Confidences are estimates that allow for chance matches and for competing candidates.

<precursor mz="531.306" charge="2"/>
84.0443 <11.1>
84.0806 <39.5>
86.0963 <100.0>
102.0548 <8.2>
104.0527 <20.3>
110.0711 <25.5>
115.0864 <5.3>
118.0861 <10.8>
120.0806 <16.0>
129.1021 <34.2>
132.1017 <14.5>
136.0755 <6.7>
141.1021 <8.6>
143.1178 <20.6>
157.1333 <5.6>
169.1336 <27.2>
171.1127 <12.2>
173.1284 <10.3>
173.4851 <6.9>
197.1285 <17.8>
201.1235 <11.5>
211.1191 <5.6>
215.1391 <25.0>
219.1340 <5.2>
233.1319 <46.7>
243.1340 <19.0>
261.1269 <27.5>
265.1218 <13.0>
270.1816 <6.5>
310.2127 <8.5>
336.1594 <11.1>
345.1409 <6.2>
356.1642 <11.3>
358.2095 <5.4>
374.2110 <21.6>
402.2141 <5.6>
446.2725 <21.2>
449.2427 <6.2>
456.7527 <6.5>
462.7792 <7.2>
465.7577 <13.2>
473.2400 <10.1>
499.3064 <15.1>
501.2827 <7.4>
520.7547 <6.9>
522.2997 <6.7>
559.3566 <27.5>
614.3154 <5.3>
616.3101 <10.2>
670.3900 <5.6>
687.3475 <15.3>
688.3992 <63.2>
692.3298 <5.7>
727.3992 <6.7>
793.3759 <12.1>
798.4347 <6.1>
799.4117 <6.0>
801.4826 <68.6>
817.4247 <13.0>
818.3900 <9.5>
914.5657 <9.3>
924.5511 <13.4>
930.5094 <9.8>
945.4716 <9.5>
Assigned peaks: 84.04 -> imm(E-H2O) | 86.10 -> imm(L/I) | 102.05 -> imm(E) | 104.05 -> imm(M) | 132.10 -> y1+ | 197.13 -> b2-CH4SO+ | 201.12 -> y2-H2O+ | 215.14 -> LE-CO internal | 219.13 -> y2+ | 233.13 -> a2+ | 243.13 -> LE internal | 261.13 -> b2+ | 310.21 -> b3-CH4SO+ | 358.21 -> y3-NH3+ | 374.21 -> b3+ | 446.27 -> y4+ | 456.75 -> b8-H2O++ | 465.76 -> b8++ | 499.31 -> p-CH4SO++ | 522.30 -> p-H2O++ | 559.36 -> y5+ | 670.39 -> y6-H2O+ | 688.40 -> y6+ | 801.48 -> y7+ | 914.57 -> y8+ | 930.51 -> b8+
Candidate: M(ox)LLELARSL
Confidence: 0.99
Modifications: oxidation on M1 | Chemical formula: C46H84N12O14S | Monoisotopic mass: 1060.5951 Da | Intensity explained: 57% | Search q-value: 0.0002 | Source protein: E3 ubiquitin-protein ligase RNF181 (RNF181, Q9P0P0) | Residues: 23-31 | Order not shown by the fragments: A6-R7

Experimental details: Origin (species): Homo sapiens. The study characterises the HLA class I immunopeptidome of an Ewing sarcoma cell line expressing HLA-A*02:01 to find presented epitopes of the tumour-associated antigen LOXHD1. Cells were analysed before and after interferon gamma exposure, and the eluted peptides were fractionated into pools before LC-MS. Sample conditions: run type: fraction series; strain: SK-N-MC expressing HLA-A*02:01; material: cells; health: Ewing sarcoma; treatment: interferon gamma; dose: 100 IU/mL; time: 24 h; extract: HLA class I peptides (bb7.2 immunoprecipitation); fraction: 5. The peptides were measured without protease digestion. MS instrument: Orbitrap Fusion | fragmentation: HCD.